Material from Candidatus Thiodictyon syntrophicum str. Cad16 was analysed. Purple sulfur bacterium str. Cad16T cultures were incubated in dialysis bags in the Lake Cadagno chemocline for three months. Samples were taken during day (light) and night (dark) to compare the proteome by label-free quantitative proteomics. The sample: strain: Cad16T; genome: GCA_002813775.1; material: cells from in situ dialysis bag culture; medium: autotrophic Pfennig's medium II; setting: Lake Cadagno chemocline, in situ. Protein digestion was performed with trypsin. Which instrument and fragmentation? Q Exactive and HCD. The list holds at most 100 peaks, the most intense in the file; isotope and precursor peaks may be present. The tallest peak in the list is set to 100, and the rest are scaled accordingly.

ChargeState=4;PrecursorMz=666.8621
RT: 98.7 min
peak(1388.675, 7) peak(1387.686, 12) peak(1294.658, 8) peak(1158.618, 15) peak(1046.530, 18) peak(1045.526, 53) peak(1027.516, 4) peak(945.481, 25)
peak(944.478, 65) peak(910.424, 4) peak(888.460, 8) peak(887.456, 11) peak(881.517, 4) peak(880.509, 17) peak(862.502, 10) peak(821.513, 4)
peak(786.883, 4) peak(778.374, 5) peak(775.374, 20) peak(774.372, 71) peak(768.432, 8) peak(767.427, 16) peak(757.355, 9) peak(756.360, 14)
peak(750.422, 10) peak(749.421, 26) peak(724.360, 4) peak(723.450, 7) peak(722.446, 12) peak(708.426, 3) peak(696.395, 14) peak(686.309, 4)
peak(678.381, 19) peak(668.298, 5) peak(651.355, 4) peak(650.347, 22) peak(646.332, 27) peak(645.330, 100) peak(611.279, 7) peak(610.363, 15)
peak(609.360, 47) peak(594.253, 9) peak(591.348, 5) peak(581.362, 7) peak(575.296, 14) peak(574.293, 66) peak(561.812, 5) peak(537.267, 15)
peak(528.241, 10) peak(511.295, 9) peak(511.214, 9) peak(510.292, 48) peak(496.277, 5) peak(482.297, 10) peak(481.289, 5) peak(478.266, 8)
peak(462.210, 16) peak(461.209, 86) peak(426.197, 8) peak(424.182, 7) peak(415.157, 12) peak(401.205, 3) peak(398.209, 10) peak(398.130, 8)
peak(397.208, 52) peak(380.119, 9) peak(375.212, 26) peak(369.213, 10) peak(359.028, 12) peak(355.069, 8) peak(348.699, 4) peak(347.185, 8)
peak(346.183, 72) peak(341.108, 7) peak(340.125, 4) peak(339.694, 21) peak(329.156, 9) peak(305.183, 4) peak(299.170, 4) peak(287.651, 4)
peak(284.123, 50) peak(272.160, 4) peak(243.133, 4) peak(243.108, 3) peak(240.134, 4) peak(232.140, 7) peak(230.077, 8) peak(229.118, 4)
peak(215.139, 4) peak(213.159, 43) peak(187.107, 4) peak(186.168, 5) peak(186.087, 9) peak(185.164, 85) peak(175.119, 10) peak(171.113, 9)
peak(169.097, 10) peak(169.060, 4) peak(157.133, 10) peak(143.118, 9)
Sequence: VLPADLIVSAIGQGGDLTGLEALDNGR
Match confidence: high, 99%
Next best: none found
PTMs: none
Precursor mass error: +2.4 ppm
Share of listed intensity explained: 74%
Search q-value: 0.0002
Species: Candidatus Thiodictyon
Annotated peaks:
175.12,y1
232.14,y2
346.18,y3
461.21,y4
574.29,y5
287.65,y5²⁺
645.33,y6
774.37,y7
887.46,y8
944.48,y9
1045.53,y10
1158.62,y11
1387.69,y14
786.88,y16²⁺
213.16,b2
496.28,b5
609.36,b6
722.45,b7
821.51,b8
329.16,y3-NH3
756.36,y7-H2O
1027.52,y10-H2O
778.37,y16-NH3²⁺
478.27,b5-H2O
591.35,b6-H2O
185.16,a2
581.36,a6
143.12,IG-CO internal
169.10,PA internal
171.11,IG internal
186.09,GQ internal
187.11,VS internal
215.14,LT internal
229.12,DL internal
230.08,DN internal
243.11,GQG internal
243.13,LE internal
272.16,SAI internal
284.12,PAD internal
299.17,IGQ internal
397.21,LPAD internal
401.21,TGLE internal
510.29,PADLI internal
186.17,a2 13C
347.19,y3 13C
398.21,LPAD internal 13C
462.21,y4 13C
511.30,PADLI internal 13C
575.30,y5 13C
610.36,b6 13C
646.33,y6 13C
723.45,b7 13C
775.37,y7 13C
888.46,y8 13C
945.48,y9 13C
1046.53,y10 13C